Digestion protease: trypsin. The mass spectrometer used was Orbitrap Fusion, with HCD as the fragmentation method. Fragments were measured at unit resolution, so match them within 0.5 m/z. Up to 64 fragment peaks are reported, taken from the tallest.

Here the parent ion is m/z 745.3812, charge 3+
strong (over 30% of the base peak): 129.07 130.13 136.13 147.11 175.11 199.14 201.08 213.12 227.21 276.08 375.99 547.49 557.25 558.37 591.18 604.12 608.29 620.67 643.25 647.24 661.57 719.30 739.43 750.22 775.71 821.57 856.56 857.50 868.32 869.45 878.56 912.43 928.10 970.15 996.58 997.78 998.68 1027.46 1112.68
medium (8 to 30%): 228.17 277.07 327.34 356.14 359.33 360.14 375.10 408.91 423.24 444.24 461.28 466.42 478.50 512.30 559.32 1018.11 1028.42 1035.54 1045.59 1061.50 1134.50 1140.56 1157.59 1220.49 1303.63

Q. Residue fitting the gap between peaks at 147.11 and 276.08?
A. With a residue mass of 129.04, glutamate (E) matches the gap of 128.97.

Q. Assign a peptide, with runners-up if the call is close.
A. RDATFKPDYLDGLVMHVEK (very high)

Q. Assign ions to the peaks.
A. 129.07 -> a1+ or y1-H2O+, 136.13 -> imm Y, 719.30 -> b6+, 739.43 -> p-H2O+++, 591.18 -> b5+, 1027.46 -> y9+, 912.43 -> y8+, 661.57 -> b11++, 147.11 -> y1+, 620.67 -> b16+++, 276.08 -> y2+, 604.12 -> b10++, 643.25 -> y5+, 1028.42 -> y9+ iso1, 512.30 -> y4+, 1140.56 -> y10+, 375.10 -> y3+, 1303.63 -> y11+, 466.42 -> b8++, 444.24 -> b4+, 1035.54 -> b18-H2O++, 408.91 -> b7++

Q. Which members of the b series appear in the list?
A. b4, b5, b6, b7, b8, b10, b11 and b16.